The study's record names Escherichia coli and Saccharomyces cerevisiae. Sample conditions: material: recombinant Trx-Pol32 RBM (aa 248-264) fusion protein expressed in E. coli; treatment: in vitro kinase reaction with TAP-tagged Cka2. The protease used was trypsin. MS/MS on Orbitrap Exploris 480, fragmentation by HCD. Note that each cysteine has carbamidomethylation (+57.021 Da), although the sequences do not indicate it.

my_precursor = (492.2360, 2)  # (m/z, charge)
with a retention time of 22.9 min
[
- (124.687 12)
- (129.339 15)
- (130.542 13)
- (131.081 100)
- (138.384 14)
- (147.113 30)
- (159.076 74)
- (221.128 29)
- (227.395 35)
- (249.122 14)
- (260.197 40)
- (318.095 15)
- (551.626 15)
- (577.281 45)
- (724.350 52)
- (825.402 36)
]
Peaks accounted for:
  147.113 y1 +K
  260.197 y2 +I
  577.281 y5 +SDD
  724.350 y6 +F
  825.402 y7 +T
  159.076 b2 +SA
  131.081 a2
  221.128 internal TF-28
  249.122 internal TF
  318.095 internal SDD
Hits: {"SATFSDDIK": "firm, 99%"}
Elemental formula: C42H66N10O17; Calculated mass: 982.4607 Da; Cleavages seen: 5 of 8